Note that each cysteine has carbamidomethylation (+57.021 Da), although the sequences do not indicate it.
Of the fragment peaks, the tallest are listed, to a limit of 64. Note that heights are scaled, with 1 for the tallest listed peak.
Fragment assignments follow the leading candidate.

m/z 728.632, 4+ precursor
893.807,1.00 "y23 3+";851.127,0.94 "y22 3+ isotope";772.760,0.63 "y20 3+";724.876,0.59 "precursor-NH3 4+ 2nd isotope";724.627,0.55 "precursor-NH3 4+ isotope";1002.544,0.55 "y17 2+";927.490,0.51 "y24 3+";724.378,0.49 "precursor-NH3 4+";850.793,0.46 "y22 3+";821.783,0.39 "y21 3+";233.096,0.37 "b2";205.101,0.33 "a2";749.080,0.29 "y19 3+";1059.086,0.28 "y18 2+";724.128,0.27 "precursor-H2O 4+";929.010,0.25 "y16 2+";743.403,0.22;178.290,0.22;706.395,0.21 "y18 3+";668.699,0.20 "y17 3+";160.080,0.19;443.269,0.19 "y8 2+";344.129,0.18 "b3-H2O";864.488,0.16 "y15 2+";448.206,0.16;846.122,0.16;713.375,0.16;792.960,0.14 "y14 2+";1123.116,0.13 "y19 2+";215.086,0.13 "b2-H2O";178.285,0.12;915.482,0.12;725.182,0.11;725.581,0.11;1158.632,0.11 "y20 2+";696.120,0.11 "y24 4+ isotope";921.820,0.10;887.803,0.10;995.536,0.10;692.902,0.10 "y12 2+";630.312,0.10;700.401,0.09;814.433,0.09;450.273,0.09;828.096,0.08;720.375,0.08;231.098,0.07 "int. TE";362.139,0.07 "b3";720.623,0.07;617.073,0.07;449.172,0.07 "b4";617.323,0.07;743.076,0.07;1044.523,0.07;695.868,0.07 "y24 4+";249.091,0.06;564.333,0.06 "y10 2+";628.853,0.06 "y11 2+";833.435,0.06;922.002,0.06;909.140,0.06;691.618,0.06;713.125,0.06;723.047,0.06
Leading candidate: MTESFAQLFEE[Methyl]SLKEIETRPGSIVR
Confidence in the match: good, 85%
Also possible: another sequence or form, speculative, 15%
Modified residues: methylation on E11
Calculated monoisotopic mass: 2910.4797 Da
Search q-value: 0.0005
Protein's organism: Escherichia coli
Precursor neutral mass: 2910.499 Da
Stretches of unproven order: S12-L13, I16-E17, T18-R25

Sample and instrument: The sample was sourced from Escherichia coli. Experimental condition: fraction: peptide SEC fraction 6. Peptides were produced with trypsin as the protease. Spectra were recorded on Orbitrap Fusion Lumos using HCD fragmentation.